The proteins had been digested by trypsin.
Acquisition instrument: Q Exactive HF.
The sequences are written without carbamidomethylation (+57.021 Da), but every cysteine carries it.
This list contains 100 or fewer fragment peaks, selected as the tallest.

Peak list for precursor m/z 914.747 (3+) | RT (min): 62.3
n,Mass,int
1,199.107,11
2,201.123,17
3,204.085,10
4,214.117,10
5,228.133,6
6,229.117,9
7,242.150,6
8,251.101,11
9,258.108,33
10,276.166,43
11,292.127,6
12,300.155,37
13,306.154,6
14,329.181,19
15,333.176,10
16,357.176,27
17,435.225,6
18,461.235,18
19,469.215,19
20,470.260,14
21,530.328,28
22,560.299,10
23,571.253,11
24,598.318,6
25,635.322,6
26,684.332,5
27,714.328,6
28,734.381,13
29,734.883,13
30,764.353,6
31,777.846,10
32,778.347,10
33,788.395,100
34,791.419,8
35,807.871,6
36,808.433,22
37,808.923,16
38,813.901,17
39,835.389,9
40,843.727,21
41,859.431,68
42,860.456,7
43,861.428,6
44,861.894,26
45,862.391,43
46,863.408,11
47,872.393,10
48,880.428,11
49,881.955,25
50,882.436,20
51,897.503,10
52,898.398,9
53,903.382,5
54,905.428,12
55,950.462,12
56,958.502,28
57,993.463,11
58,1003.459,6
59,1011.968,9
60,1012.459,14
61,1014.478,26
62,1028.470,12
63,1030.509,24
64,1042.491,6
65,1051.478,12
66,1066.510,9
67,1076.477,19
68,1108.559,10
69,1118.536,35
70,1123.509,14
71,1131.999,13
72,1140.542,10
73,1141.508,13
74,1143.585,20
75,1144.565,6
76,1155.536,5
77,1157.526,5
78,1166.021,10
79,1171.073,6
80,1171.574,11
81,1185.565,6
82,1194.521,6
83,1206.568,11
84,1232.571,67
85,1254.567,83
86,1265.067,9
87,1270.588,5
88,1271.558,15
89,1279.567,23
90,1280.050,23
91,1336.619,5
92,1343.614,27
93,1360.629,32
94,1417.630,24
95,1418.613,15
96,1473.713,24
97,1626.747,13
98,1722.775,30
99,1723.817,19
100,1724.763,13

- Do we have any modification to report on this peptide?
  No, there is none to report.

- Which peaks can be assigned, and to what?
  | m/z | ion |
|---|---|
| 276.166 | y2 |
| 300.155 | b3 |
| 306.154 | int. PAH |
| 469.215 | int. PAHY |
| 635.322 | y5 |
| 764.353 | y6 |
| 777.846 | y12++ |
| 778.347 | y12++ isotope |
| 861.894 | y14++ |
| 862.391 | y14++ isotope |
| 903.382 | b8-H2O |
| 1003.459 | y17-NH3++ |
| 1011.968 | y17++ |
| 1028.470 | y8 |
| 1076.477 | y18++ |
| 1131.999 | y19-NH3++ |
| 1157.526 | y9 |
| 1254.567 | y10 |
| 1279.567 | y21++ |
| 1417.630 | y11 |
| 1722.775 | y14 |

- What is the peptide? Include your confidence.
  AIDYQENSVPAHYPETYEMIDTR - 99%
Probable second peptide in the scan: AADVLQNCVAPMVQDAK (2+, m/z 915.45): b3 258.108, y3 333.176, b4 357.176, y4 461.235, b5 470.260, y5 560.299, b6 598.318, y7 788.395, y8 859.431, b8 872.393, y9 958.502, b10 1042.491, y10 1118.536, y11 1232.571, b12 1270.588, y12 1360.629, y13 1473.713